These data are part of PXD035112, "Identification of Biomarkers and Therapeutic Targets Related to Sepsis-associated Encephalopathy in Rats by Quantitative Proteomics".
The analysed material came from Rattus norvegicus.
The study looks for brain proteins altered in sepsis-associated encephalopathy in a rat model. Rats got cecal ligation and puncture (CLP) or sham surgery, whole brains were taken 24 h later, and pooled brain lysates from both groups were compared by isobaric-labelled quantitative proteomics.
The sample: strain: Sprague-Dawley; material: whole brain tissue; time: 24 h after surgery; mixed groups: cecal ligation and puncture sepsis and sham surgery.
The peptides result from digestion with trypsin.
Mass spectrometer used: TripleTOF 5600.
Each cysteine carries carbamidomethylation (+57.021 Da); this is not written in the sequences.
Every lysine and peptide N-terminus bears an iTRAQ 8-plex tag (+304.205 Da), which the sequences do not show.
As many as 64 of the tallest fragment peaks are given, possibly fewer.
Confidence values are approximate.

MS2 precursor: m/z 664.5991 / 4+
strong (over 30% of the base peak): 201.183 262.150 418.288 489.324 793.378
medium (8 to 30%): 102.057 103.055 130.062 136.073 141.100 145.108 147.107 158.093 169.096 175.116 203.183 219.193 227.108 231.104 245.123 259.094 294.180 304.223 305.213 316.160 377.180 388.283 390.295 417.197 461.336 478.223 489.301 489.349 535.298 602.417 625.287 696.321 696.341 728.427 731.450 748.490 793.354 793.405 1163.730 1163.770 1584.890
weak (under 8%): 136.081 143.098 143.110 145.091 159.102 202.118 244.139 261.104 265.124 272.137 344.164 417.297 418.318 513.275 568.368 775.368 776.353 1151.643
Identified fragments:
175.116: y1 +R
262.150: y2 +S
377.180: y3 +D
478.223: y4 +T
625.287: y5 +F
696.321: y6 +A
793.378: y7 +P
418.288: b1 +L
489.324: b2 +A
602.417: b3 +L
731.450: b4 +E
1163.770: b5 +K
728.427: b7++ +YE
1584.890: b8 +E
158.093: y1-NH3
244.139: y2-H2O
245.123: y2-NH3
231.104: y4-NH3++
775.368: y7-H2O
776.353: y7-NH3
390.295: a1
461.336: a2
141.100: internal PA-CO
169.096: internal PA
316.160: internal FPA
136.073: imm(Y)
305.213: tag ion
Putative peptide: LALEKYEEMFPAFTDSR - confident
Modified residues: only the fixed ones
Elemental formula: C107[13C]14H187N27[15N]2O35S
Calculated monoisotopic mass: 2654.3875 Da
Precursor error: -7.6 ppm
Explained intensity: 61%
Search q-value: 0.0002
From protein: Beta-soluble NSF attachment protein (Napb, P85969)
Location: 222-238
Taxon: Rattus norvegicus